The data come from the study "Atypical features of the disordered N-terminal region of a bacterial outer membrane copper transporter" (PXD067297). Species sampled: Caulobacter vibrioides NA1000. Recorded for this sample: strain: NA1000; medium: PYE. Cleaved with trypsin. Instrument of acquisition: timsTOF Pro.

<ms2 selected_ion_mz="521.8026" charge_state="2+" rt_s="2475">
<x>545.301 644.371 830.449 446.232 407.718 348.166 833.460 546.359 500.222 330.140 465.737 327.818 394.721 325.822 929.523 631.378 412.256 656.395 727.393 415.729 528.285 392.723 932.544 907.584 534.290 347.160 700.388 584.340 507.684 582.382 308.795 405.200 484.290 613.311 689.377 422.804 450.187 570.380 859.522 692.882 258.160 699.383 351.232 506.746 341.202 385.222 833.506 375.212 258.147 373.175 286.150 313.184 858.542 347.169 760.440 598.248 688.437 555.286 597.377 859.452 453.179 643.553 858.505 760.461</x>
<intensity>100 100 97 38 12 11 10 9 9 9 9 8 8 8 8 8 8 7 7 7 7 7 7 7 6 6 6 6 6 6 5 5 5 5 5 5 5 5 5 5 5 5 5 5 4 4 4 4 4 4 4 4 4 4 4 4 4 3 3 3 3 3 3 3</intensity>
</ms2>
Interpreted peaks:
y3 +GDR 347.169
y4 +V 446.232
y5 +V 545.301
y6 +V 644.371
y7 +W 830.449
y7^2+ 415.729
y8 +V 929.523
b5 597.377
y3-NH3 330.140
y5-NH3 528.285
VWV internal 385.222
VWVV internal 484.290
First choice: LVWVVVGDR
P(correct): 0.99
Mods: none
Monoisotopic mass: 1041.5971 Da
Explained intensity: 56%
Cleavages seen: 6 of 8
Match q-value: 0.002
Source protein: M16 family peptidase (CCNA_02661, A0A0H3CB39)
Residues: 902-910
Taxon: Caulobacter vibrioides
Termini: one end was not made by the enzyme
Stretches of unproven order: G7-R9